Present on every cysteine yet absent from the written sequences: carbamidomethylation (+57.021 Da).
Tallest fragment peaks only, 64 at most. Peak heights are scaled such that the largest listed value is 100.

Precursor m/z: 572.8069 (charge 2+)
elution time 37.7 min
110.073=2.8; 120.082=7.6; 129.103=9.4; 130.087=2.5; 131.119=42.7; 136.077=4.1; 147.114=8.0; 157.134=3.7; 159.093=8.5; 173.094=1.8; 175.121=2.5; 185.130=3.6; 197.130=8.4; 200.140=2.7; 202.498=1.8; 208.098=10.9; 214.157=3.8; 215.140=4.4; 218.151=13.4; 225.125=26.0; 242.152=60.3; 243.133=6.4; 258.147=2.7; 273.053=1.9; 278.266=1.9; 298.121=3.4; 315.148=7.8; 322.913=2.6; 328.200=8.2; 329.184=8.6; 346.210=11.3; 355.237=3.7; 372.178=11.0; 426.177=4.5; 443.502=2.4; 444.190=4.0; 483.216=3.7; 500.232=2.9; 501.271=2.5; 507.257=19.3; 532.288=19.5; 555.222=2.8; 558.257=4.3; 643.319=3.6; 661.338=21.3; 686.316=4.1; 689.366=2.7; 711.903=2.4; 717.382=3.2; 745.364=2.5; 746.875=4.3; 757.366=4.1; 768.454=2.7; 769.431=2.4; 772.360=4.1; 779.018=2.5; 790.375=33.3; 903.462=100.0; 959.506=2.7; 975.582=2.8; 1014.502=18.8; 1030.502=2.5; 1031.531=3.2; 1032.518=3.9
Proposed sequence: LQLEEWQAK 99%
Molecular formula: C52H81N13O16
Mass error: +6.0 ppm
Explained intensity: 73%
Bond coverage: 8 of 8
Protein match: Gamma-parvin (PARVG, Q9HBI0)
Protein's organism: Homo sapiens
Labelled peaks: y1 +K = 147.114 | y2 +A = 218.151 | y3 +Q = 346.210 | y4 +W = 532.288 | y5 +E = 661.338 | y6 +E = 790.375 | y7 +L = 903.462 | y8 +Q = 1031.531 | b2 +LQ = 242.152 | b3 +L = 355.237 | y1-H2O = 129.103 | y1-NH3 = 130.087 | y2-H2O = 200.140 | y3-H2O = 328.200 | y3-NH3 = 329.184 | y5-H2O = 643.319 | y6-H2O = 772.360 | y8-NH3 = 1014.502 | y8-H2O++ = 507.257 | b2-NH3 = 225.125 | a2 = 214.157 | LE-CO internal = 215.140 | LE internal = 243.133 | WQ internal = 315.148 | LEE internal = 372.178 | EWQ-H2O internal = 426.177 | EWQ internal = 444.190 | LEEW internal = 558.257 | imm W = 159.093

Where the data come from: Sample origin: Homo sapiens. Fragmented by HCD.